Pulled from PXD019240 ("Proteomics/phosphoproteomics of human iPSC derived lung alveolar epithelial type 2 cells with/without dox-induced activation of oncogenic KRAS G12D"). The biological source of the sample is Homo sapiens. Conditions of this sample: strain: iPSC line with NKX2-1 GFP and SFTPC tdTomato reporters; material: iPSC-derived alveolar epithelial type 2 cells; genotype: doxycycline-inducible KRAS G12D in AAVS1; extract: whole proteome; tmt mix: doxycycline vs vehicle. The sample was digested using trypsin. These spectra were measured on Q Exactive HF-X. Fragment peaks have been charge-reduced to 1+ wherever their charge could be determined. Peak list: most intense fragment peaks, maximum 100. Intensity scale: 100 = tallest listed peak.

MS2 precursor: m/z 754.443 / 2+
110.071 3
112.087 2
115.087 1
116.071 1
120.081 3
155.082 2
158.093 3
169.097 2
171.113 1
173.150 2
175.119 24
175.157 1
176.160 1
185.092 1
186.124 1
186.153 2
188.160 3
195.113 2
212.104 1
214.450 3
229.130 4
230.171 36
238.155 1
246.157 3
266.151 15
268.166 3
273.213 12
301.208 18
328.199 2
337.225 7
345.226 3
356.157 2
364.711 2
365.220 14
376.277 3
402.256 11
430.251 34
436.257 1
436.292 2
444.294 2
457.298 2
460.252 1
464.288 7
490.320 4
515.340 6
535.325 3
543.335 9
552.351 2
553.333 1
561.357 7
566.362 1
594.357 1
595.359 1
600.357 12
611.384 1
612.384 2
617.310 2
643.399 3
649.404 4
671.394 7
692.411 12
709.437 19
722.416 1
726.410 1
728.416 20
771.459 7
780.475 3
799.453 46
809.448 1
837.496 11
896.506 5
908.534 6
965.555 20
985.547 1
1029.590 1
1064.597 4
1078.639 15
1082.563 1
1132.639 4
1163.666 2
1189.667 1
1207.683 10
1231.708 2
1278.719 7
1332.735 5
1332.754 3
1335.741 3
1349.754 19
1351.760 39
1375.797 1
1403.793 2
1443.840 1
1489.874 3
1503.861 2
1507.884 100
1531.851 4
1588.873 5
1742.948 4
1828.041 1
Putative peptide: [TMT6plex]-AELGAGAPPAVVAR [secure]
Mods: a TMT 6/10/11-plex tag on the N-terminus | Molecular formula: C64[13C]4H115N18[15N]O19 | Monoisotopic mass: 1506.8721 Da | Matched intensity: 73% | Bonds covered: 12 of 13 | From protein: MAP7 domain-containing protein 1 (MAP7D1, Q3KQU3) | Location: 7-20 | Protein's organism: Homo sapiens | Order not shown by the fragments: P9-A10
Fragment ions: R-NH3 immonium = 112.087 | y1-NH3 = 158.093 | int. AP = 169.097 | int. LG = 171.113 | y1 = 175.119 | int. PP = 195.113 | y2-NH3 = 229.130 | cleaved tag = 230.171 | y2 = 246.157 | int. APP = 266.151 | int. PAV = 268.166 | a1 = 273.213 | b1 = 301.208 | y3-NH3 = 328.199 | y3 = 345.226 | int. PPAV = 365.220 | a2 = 402.256 | b2 = 430.251 | y4 = 444.294 | int. PPAVV = 464.288 | int. PPAVVA = 535.325 | b3 = 543.335 | y6-NH3 = 595.359 | b4 = 600.357 | y6 = 612.384 | a5 = 643.399 | b5 = 671.394 | y7-NH3 = 692.411 | y7 = 709.437 | b6 = 728.416 | a7 = 771.459 | y8 = 780.475 | b7 = 799.453 | y9 = 837.496 | b8 = 896.506 | y10 = 908.534 | y11 = 965.555 | b10 = 1064.597 | y12 = 1078.639 | b11 = 1163.666 | y13-H2O = 1189.667 | y13 = 1207.683 | precursor = 1507.884